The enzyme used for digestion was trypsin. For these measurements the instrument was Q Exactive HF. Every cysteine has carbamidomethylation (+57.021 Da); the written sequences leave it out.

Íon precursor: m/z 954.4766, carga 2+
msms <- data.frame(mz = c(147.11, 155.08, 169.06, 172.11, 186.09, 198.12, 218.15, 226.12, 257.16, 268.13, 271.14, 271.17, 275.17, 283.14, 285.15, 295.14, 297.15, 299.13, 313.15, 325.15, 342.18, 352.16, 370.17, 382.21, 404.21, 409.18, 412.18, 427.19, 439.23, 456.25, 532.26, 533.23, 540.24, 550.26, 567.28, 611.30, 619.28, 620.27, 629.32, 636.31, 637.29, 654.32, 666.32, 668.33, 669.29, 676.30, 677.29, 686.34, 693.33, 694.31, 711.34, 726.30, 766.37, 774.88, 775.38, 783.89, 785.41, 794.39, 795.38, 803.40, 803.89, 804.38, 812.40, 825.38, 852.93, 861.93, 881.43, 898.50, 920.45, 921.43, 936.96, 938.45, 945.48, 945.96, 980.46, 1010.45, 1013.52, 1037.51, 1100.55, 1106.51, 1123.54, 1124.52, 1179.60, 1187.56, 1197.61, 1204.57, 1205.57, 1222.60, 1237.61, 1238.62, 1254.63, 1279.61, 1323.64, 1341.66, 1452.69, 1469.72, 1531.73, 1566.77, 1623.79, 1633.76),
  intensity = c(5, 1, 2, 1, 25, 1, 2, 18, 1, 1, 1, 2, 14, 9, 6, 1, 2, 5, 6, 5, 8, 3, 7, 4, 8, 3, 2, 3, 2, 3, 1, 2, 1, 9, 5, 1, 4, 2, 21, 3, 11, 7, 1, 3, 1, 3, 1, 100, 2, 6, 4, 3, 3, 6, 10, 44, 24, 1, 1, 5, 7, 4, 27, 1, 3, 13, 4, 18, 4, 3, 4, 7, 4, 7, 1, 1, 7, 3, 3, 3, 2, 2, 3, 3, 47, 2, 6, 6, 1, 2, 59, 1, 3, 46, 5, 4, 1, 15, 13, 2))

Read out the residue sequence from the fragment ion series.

For the precursor at m/z 954.4766 in charge state 2+, the neutral mass is 1906.939 Da.

y fragments, read from the C-terminus, starting with one water and one proton (19.018):
y1 147.11: +128.09 = K
y2 218.15: +71.04 = A
y3 275.17: +57.02 = G
y4 404.21: +129.04 = E
y6 629.32: +225.11 = a gap, perhaps P + Q
y7 686.34: +57.02 = G
y8 785.41: +99.07 = V
y9 898.50: +113.09 = L/I
y10 1013.52: +115.02 = D
y11 1100.55: +87.03 = S
y12 1197.61: +97.06 = P
y13 1254.63: +57.02 = G
y14 1341.66: +87.03 = S
y15 1469.72: +128.06 = Q
y16 1566.77: +97.05 = P
y17 1623.79: +57.02 = G
MH+ exceeds the last y ion by 284.16, corresponding to a gap, perhaps Q + R

Reading the b ions from the N-terminus, with a proton (1.007) as the start:
b2 186.09: +185.08 = a gap, perhaps A + N, or G + Q
b3 285.15: +99.06 = V
b4 342.18: +57.03 = G
b5 439.23: +97.05 = P
b6 567.28: +128.05 = Q
b7 654.32: +87.04 = S
b8 711.34: +57.02 = G
b(n) 1010.45: +299.11 = a gap of unknown composition
b(n) 1123.54: +113.09 = L/I
b(n) 1222.60: +99.06 = V
b(n) 1279.61: +57.01 = G
b(n) 1633.76: +354.15 = a gap of unknown composition
What remains between the final b ion and the whole peptide (MH+, less water)? 256.18 = a gap consistent with K + K

From these steps alone: [185.08]VGPQSGPSDLVG[225.11]EGAK. Leu and Ile weigh the same, so both are written L.

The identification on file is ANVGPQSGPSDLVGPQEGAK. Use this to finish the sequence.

The gap of 185.08 is AN, calculated 185.080.
The gap of 225.11 is PQ, calculated 225.111.
Peptide mass: 1906.938 Da (calculated).

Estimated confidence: 0.99
Assignments: y1 (147.11) | int(GP) (155.08) | b2-NH3 (169.06) | b2 (186.09) | int(PQ-CO) (198.12) | y2 (218.15) | int(PQ) (226.12) | a3 (257.16) | b3-NH3 (268.13) | int(NVG) (271.14) | y3 (275.17) | int(GPQ) (283.14) | b3 (285.15) | int(PQS-H2O) (295.14) | int(PQS) (313.15) | b4-NH3 (325.15) | b4 (342.18) | int(GPQS) (370.17) | int(VGPQ) (382.21) | y4 (404.21) | int(GPQE) (412.18) | b5 (439.23) | b6-NH3 (550.26) | b6 (567.28) | y6 (629.32) | b7-H2O (636.31) | b7-NH3 (637.29) | b7 (654.32) | y7-H2O (668.33) | y7 (686.34) | b8-H2O (693.33) | b8-NH3 (694.31) | b8 (711.34) | y16-H2O²⁺ (774.88) | y16-NH3²⁺ (775.38) | y16²⁺ (783.89) | y8 (785.41) | y17-H2O²⁺ (803.40) | y17-NH3²⁺ (803.89) | y17²⁺ (812.40) | y18-H2O²⁺ (852.93) | y18²⁺ (861.93) | y9 (898.50) | precursor-H2O²⁺ (945.48) | precursor-NH3²⁺ (945.96) | b11 (1010.45) | y10 (1013.52) | y11 (1100.55) | b12-NH3 (1106.51) | b12 (1123.54) | y12-H2O (1179.60) | y12 (1197.61) | b13-NH3 (1205.57) | b13 (1222.60) | y13-NH3 (1237.61) | y13 (1254.63) | b14 (1279.61) | y14-H2O (1323.64) | y14 (1341.66) | y15-NH3 (1452.69) | y15 (1469.72) | y16 (1566.77) | y17 (1623.79) | b17 (1633.76)